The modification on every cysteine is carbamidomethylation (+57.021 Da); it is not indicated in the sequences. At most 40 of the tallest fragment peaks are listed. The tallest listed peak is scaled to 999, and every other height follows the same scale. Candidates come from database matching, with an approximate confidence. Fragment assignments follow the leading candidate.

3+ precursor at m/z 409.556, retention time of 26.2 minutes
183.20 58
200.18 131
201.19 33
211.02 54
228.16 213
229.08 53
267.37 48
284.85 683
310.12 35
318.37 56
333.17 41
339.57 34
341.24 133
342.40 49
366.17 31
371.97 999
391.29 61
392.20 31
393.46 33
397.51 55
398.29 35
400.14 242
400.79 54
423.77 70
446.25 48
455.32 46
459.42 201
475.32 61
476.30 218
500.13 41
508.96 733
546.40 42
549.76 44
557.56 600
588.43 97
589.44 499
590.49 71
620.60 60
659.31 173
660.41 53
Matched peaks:
| m/z | ion |
|---|---|
| 228.16 | y4++ |
| 284.85 | y5++ +I |
| 423.77 | y7++ +YD |
| 459.42 | y8++ +A |
| 508.96 | y9++ +V |
| 557.56 | y10++ +P |
| 371.97 | y10+++ |
| 211.02 | b2 +LP |
| 310.12 | b3 +V |
| 659.31 | b6 +AYD |
| 183.20 | a2 |
| 660.41 | b6 isotope |
First choice: LPVAYDIHGNK
Confidence: confident
Not ruled out: none found
PTMs: none | Formula: C56H87N15O16 | Theoretical neutral mass: 1225.6455 Da | Explained intensity: 62% | Cleavages seen: 6 of 10 | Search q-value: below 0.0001 | Stretches of unproven order: Y5-D6, H8-K11

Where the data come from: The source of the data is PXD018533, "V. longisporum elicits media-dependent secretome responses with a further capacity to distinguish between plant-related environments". Derived from Verticillium longisporum. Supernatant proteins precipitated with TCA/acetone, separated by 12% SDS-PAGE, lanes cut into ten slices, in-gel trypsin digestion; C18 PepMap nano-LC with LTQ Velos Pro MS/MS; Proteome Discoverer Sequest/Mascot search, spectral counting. Recorded for this sample: strain: Vl43; material: culture supernatant (exoproteome); medium: simulated xylem medium; time: 4 days in test medium after 4 days pre-culture. enzyme=trypsin. Instrument used: LTQ Orbitrap Velos. Fragmentation used: CID. Fragment m/z values are accurate only to about 0.5.